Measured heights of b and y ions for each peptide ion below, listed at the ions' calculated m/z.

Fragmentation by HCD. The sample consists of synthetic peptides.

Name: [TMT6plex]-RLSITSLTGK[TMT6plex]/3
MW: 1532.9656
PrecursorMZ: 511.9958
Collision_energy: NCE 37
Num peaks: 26
193.639 4 b1^2+
250.181 1 b2^2+
267.676 5 y3^2+
293.697 11 b3^2+
350.239 4 b4^2+
376.276 18 y1
386.271 3 b1
400.763 16 b5^2+
433.297 72 y2
444.279 39 b6^2+
500.821 19 b7^2+
534.345 100 y3
551.345 10 b8^2+
579.856 3 b9^2+
586.387 3 b3
647.429 16 y4
699.471 4 b4
734.461 17 y5
800.519 4 b5
835.509 7 y6
887.551 18 b6
948.593 2 y7
1000.635 5 b7
1035.625 1 y8
1101.683 2 b8
1158.704 2 b9

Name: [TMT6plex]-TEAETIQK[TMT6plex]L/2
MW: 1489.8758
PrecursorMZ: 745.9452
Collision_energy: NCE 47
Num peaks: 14
331.218 70 b1
460.260 100 b2
489.360 30 y2
531.298 45 b3
617.418 24 y3
660.340 74 b4
730.502 6 y4
761.388 49 b5
831.550 5 y5
874.472 10 b6
960.593 2 y6
1002.531 7 b7
1031.630 2 y7
1160.672 1 y8

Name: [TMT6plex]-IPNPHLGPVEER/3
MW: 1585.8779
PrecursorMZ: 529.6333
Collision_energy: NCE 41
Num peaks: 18
175.119 15 y1
304.162 16 y2
343.254 41 b1
394.734 6 b5^2+
433.204 2 y3
440.307 4 b2
468.749 2 y8^2+
479.787 2 b7^2+
517.275 2 y9^2+
532.273 2 y4
554.350 100 b3
629.325 9 y5
651.403 3 b4
686.347 40 y6
788.462 2 b5
799.431 32 y7
936.490 5 y8
1033.542 2 y9

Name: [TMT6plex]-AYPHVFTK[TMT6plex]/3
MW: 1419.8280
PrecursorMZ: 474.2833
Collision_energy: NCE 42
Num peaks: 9
301.207 21 b1
349.695 7 b4^2+
376.276 15 y1
464.271 100 b2
477.323 17 y2
561.323 9 b3
624.392 18 y3
698.382 4 b4
723.460 5 y4

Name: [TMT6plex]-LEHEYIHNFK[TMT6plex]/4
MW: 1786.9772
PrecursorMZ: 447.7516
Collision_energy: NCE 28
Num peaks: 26
262.176 7 y2^2+
305.182 38 b3^2+
319.197 4 y3^2+
343.254 12 b1
369.703 51 b4^2+
376.276 100 y1
384.540 26 b7^3+
387.727 23 y4^2+
422.554 40 b8^3+
439.570 7 y8^3+
451.234 58 b5^2+
471.577 4 b9^3+
472.297 63 b2
507.777 24 b6^2+
523.344 62 y2
525.800 15 y6^2+
576.306 27 b7^2+
590.322 24 y7^2+
609.356 15 b3
633.327 8 b8^2+
637.387 31 y3
658.851 3 y8^2+
738.398 9 b4
774.446 6 y4
901.462 10 b5
1014.546 21 b6

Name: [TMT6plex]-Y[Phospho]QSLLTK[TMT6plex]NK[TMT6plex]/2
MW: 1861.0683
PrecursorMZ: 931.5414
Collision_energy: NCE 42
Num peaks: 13
376.276 90 y1
473.200 90 b1
490.319 100 y2
601.258 53 b2
631.416 13 y7^2+
688.290 47 b3
695.445 11 y8^2+
801.375 42 b4
847.577 52 y3
914.459 41 b5
948.624 55 y4
1061.708 42 y5
1174.792 19 y6